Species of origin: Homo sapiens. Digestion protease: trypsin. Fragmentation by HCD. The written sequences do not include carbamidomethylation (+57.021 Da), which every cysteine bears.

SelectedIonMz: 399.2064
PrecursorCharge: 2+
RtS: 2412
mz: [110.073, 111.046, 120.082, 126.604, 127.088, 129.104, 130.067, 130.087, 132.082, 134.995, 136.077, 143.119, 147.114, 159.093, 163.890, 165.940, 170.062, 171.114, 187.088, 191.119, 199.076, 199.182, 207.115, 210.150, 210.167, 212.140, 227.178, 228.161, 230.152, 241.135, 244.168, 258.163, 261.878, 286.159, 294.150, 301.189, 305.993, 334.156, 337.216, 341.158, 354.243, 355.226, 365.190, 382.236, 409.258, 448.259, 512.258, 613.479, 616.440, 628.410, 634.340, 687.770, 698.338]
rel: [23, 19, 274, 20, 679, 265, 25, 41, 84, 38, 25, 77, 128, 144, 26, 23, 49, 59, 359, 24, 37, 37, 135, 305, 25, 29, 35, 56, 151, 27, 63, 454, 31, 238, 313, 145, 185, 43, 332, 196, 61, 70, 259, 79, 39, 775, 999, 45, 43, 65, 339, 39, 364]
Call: VWFAM[+15.9949]K
Probability: 99%
PTMs: oxidation on M5; Error: +5.1 ppm; Explained intensity: 61%; From protein: Protein wntless homolog (WLS, Q5T9L3); Organism: Homo sapiens; Order taken from the database: none
Peak assignments:
m/z 147.114: y1
m/z 294.150: y2
m/z 365.190: y3
m/z 512.258: y4
m/z 698.338: y5
m/z 286.159: b2
m/z 129.104: y1-18
m/z 130.087: y1-17
m/z 230.152: y2-64
m/z 301.189: y3-64
m/z 448.259: y4-64
m/z 634.340: y5-64
m/z 341.158: y5-17^2+
m/z 258.163: a2
m/z 334.156: internal WF
m/z 120.082: immonium F
m/z 159.093: immonium W